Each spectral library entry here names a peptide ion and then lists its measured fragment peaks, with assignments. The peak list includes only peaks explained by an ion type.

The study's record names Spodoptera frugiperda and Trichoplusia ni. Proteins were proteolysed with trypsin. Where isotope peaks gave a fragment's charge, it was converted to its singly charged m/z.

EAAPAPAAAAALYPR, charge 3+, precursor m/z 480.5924
903.503 = 73 "y9"
832.469 = 236 "y8"
761.433 = 437 "y7"
690.391 = 787 "y6"
679.347 = 100 "b8"
661.325 = 59 "b8-H2O"
619.358 = 1000 "y5"
608.305 = 181 "b7"
590.293 = 72 "b7-H2O"
548.320 = 722 "y4"
440.215 = 116 "b5"
435.235 = 537 "y3"
422.203 = 308 "b5-H2O"
417.228 = 60 "y3-H2O"
408.226 = 103 "y8-NH3²⁺"
337.187 = 62 "y6-NH3²⁺"
311.172 = 203 "internal-AAPA"
272.172 = 397 "y2"
272.126 = 56 "b3"
255.145 = 85 "y2-NH3"
240.133 = 188 "internal-AAP"
175.119 = 64 "y1"
169.098 = 105 "internal-AP"
143.081 = 86 "internal-AA"
141.102 = 242 "internal-AP-CO"
136.076 = 80 "Y immonium"
How sure: 0.99